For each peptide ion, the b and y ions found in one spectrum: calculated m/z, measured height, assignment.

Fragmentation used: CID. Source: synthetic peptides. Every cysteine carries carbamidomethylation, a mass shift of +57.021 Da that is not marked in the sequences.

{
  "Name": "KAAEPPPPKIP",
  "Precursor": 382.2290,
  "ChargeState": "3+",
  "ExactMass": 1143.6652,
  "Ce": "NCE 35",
  "ions": {"116.071": [6, "y1"],"136.092": [2, "b3++"],"249.140": [11, "b5++"],"276.181": [11, "y5++"],"297.666": [100, "b6++"],"324.708": [19, "y6++"],"346.192": [43, "b7++"],"357.250": [2, "y3"],"373.234": [37, "y7++"],"400.219": [23, "b4"],"454.302": [92, "y4"],"458.766": [4, "b9++"],"473.274": [1, "y9++"],"497.272": [89, "b5"],"508.792": [3, "y10++"],"515.308": [54, "b10++"],"551.355": [97, "y5"],"594.325": [11, "b6"],"648.408": [8, "y6"]}
}

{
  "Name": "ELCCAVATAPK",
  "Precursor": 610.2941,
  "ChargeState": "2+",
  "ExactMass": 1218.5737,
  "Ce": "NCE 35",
  "ions": {"243.134": [3, "b2"],"244.166": [29, "y2"],"315.203": [36, "y3"],"403.165": [4, "b3"],"409.215": [1, "y8++"],"416.250": [27, "y4"],"487.287": [100, "y5"],"489.231": [62, "y9++"],"545.773": [10, "y10++"],"563.195": [2, "b4"],"586.356": [28, "y6"],"634.232": [3, "b5"],"657.393": [23, "y7"],"733.301": [8, "b6"],"804.338": [6, "b7"],"817.424": [35, "y8"],"905.386": [8, "b8"],"976.423": [8, "b9"],"977.454": [19, "y9"],"1073.475": [7, "b10"],"1090.538": [2, "y10"]}
}

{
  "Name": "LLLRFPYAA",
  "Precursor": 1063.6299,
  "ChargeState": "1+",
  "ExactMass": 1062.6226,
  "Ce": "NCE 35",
  "ions": {"324.155": [2, "y3"],"340.259": [3, "b3"],"421.208": [18, "y4"],"496.361": [100, "b4"],"568.277": [19, "y5"],"643.429": [41, "b5"],"724.378": [16, "y6"],"740.482": [3, "b6"],"837.462": [10, "y7"],"903.545": [22, "b7"],"950.546": [6, "y8"],"974.582": [79, "b8"]}
}

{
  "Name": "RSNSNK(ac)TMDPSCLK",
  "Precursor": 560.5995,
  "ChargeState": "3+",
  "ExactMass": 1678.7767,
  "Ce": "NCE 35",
  "ions": {"223.111": [5, "b4++"],"244.140": [2, "b2"],"260.197": [10, "y2"],"302.660": [21, "y5++"],"358.183": [3, "b3"],"360.173": [14, "y6++"],"365.186": [65, "b6++"],"415.709": [62, "b7++"],"420.228": [3, "y3"],"425.694": [24, "y7++"],"445.215": [3, "b4"],"476.217": [19, "y8++"],"481.230": [38, "b8++"],"507.260": [5, "y4"],"538.743": [100, "b9++"],"587.269": [1, "b10++"],"604.312": [87, "y5"],"618.292": [2, "y10++"],"630.786": [3, "b11++"],"661.808": [2, "y11++"],"710.801": [7, "b12++"],"718.829": [2, "y12++"],"719.339": [98, "y6"],"729.364": [18, "b6"],"762.345": [6, "y13++"],"767.343": [28, "b13++"],"830.411": [17, "b7"],"850.380": [55, "y7"],"951.427": [26, "y8"],"961.452": [4, "b8"],"1076.479": [7, "b9"]}
}

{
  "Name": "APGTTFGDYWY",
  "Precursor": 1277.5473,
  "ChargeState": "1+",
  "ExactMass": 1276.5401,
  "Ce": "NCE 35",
  "ions": {"428.214": [3, "b5"],"531.224": [2, "y3"],"575.282": [9, "b6"],"632.304": [4, "b7"],"703.272": [2, "y5"],"747.331": [49, "b8"],"850.341": [15, "y6"],"910.394": [56, "b9"],"951.388": [9, "y7"],"1052.436": [11, "y8"],"1096.473": [100, "b10"],"1109.457": [11, "y9"],"1206.510": [22, "y10"]}
}

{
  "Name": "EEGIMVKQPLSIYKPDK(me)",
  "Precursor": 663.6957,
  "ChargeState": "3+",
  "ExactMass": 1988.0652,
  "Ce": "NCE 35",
  "ions": {"251.155": [1, "y4++"],"259.092": [3, "b2"],"276.155": [1, "y2"],"316.114": [6, "b3"],"332.687": [2, "y5++"],"373.208": [23, "y3"],"389.229": [3, "y6++"],"429.198": [2, "b4"],"432.745": [7, "y7++"],"458.234": [2, "b8++"],"489.287": [2, "y8++"],"501.303": [10, "y4"],"506.760": [2, "b9++"],"537.813": [22, "y9++"],"560.238": [3, "b5"],"563.302": [2, "b10++"],"601.843": [10, "y10++"],"606.818": [5, "b11++"],"659.307": [1, "b6"],"664.366": [3, "y5"],"665.890": [3, "y11++"],"715.424": [36, "y12++"],"777.451": [14, "y6"],"780.945": [100, "y13++"],"787.402": [3, "b7"],"808.939": [2, "b14++"],"837.487": [8, "y14++"],"857.466": [5, "b15++"],"864.483": [58, "y7"],"865.997": [48, "y15++"],"915.460": [47, "b8"],"930.519": [3, "y16++"],"977.567": [4, "y8"],"1074.619": [14, "y9"],"1125.597": [1, "b10"],"1202.678": [2, "y10"],"1212.629": [2, "b11"]}
}

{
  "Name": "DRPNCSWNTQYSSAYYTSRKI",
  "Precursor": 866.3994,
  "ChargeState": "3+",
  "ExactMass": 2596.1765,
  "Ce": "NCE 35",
  "ions": {"272.135": [7, "b2"],"384.224": [3, "y6++"],"416.298": [7, "y3"],"458.690": [2, "b7++"],"465.756": [9, "y7++"],"483.231": [7, "b4"],"501.274": [7, "y8++"],"503.330": [21, "y4"],"515.712": [5, "b8++"],"544.790": [9, "y9++"],"566.235": [21, "b9++"],"588.306": [14, "y10++"],"604.378": [55, "y5"],"630.265": [19, "b10++"],"643.262": [12, "b5"],"669.838": [16, "y11++"],"711.796": [41, "b11++"],"730.294": [21, "b6"],"733.867": [12, "y12++"],"755.312": [12, "b12++"],"767.441": [91, "y6"],"784.391": [16, "y13++"],"798.828": [5, "b13++"],"834.347": [57, "b14++"],"841.413": [21, "y14++"],"915.879": [9, "b15++"],"916.373": [41, "b7"],"930.504": [100, "y7"],"934.452": [10, "y15++"],"977.968": [9, "y16++"],"997.410": [5, "b16++"],"1001.541": [48, "y8"],"1030.416": [43, "b8"],"1047.934": [3, "b17++"],"1057.984": [3, "y17++"],"1088.573": [55, "y9"],"1115.005": [3, "y18++"],"1131.464": [21, "b9"],"1163.531": [47, "y19++"],"1169.501": [52, "b19++"],"1175.605": [74, "y10"],"1233.548": [7, "b20++"],"1259.522": [34, "b10"],"1338.669": [38, "y11"],"1422.586": [9, "b11"],"1466.727": [7, "y12"],"1509.618": [3, "b12"],"1567.775": [3, "y13"],"1596.650": [5, "b13"],"1667.687": [7, "b14"],"1830.750": [2, "b15"]}
}

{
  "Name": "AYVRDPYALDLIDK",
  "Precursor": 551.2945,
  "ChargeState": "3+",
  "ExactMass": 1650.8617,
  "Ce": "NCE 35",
  "ions": {"235.108": [7, "b2"],"262.140": [2, "y2"],"351.682": [2, "b6++"],"358.713": [8, "y6++"],"375.224": [4, "y3"],"394.232": [9, "y7++"],"433.214": [19, "b7++"],"468.732": [22, "b8++"],"475.763": [2, "y8++"],"488.308": [6, "y4"],"490.277": [2, "b4"],"524.290": [11, "y9++"],"525.274": [13, "b9++"],"582.788": [4, "b10++"],"603.335": [27, "y5"],"605.304": [7, "b5"],"639.330": [4, "b11++"],"659.854": [6, "y11++"],"695.872": [3, "b12++"],"702.357": [5, "b6"],"709.388": [100, "y12++"],"716.419": [31, "y6"],"753.385": [1, "b13++"],"787.456": [32, "y7"],"790.920": [4, "y13++"],"865.420": [10, "b7"],"936.457": [8, "b8"]}
}

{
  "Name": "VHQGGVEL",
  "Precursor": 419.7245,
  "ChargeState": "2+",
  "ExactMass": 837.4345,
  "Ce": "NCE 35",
  "ions": {"132.102": [22, "y1"],"237.135": [6, "b2"],"240.122": [2, "b5++"],"261.145": [13, "y2"],"289.656": [3, "b6++"],"354.177": [44, "b7++"],"360.213": [1, "y3"],"365.193": [3, "b3"],"370.190": [8, "y7++"],"474.256": [1, "y5"],"479.236": [4, "b5"],"578.305": [58, "b6"],"602.314": [5, "y6"],"707.347": [100, "b7"],"739.373": [2, "y7"]}
}

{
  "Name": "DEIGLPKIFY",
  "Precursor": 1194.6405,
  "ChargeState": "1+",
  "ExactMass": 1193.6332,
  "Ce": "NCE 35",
  "ions": {"415.182": [3, "b4"],"528.266": [6, "b5"],"570.329": [2, "y4"],"625.319": [2, "b6"],"667.381": [88, "y5"],"753.414": [7, "b7"],"780.465": [5, "y6"],"837.487": [8, "y7"],"866.498": [100, "b8"],"950.571": [17, "y8"],"1013.567": [48, "b9"],"1079.614": [19, "y9"]}
}

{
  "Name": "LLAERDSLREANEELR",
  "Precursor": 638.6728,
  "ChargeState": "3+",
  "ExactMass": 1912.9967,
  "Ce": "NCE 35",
  "ions": {"227.175": [3, "b2"],"288.203": [45, "y2"],"298.213": [1, "b3"],"417.246": [6, "y3"],"430.709": [1, "y7++"],"508.760": [4, "y8++"],"527.804": [10, "b9++"],"546.288": [4, "y4"],"565.302": [6, "y9++"],"583.356": [5, "b5"],"592.325": [8, "b10++"],"608.818": [75, "y10++"],"627.844": [6, "b11++"],"660.331": [4, "y5"],"666.331": [5, "y11++"],"684.865": [5, "b12++"],"698.383": [40, "b6"],"731.368": [8, "y6"],"749.386": [24, "b13++"],"785.415": [3, "b7"],"813.908": [100, "b14++"],"844.422": [2, "y14++"],"860.411": [8, "y7"],"870.450": [20, "b15++"],"898.499": [1, "b8"],"900.964": [1, "y15++"],"1016.512": [1, "y8"],"1129.596": [2, "y9"]}
}

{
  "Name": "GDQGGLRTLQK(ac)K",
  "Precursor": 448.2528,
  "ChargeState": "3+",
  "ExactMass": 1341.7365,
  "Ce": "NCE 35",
  "ions": {"173.056": [10, "b2"],"301.114": [5, "b3"],"317.218": [1, "y2"],"330.208": [2, "y5++"],"342.675": [3, "b7++"],"358.136": [3, "b4"],"393.199": [1, "b8++"],"408.259": [5, "y6++"],"415.157": [1, "b5"],"464.801": [6, "y7++"],"493.311": [22, "y8++"],"513.770": [1, "b10++"],"521.822": [100, "y9++"],"558.361": [4, "y4"],"585.851": [39, "y10++"],"598.823": [1, "b11++"],"659.409": [5, "y5"],"684.342": [1, "b7"]}
}